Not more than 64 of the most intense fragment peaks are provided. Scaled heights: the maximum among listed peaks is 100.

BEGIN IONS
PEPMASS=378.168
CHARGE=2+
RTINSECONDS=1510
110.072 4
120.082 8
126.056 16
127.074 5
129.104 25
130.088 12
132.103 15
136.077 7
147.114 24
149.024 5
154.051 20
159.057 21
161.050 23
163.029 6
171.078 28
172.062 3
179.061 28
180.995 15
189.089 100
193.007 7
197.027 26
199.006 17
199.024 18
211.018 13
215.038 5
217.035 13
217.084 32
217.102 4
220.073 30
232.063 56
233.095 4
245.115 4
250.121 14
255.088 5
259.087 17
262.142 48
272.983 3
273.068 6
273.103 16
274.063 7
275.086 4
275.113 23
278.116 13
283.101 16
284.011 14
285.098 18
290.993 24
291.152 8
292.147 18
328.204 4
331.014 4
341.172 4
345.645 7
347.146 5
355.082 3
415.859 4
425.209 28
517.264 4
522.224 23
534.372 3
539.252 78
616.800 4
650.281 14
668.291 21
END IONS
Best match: SENYDK
Estimated confidence: very high
Elemental formula: C31H46N8O14; Calculated mass: 754.3133 Da; Intensity explained: 40%; Taxon: Homo sapiens; Precursor neutral mass: 754.321 Da; Stretches of unproven order: none
Labelled peaks: {"129.104": "y1-H2O", "130.088": "y1-NH3", "136.077": "immonium Y", "147.114": "y1", "189.089": "a2", "217.084": "b2", "245.115": "y2-NH3", "262.142": "y2", "425.209": "y3", "522.224": "y4-NH3", "539.252": "y4", "650.281": "y5-H2O", "668.291": "y5"}

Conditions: The biological material was derived from Homo sapiens. Digested with trypsin. Frag. method: HCD.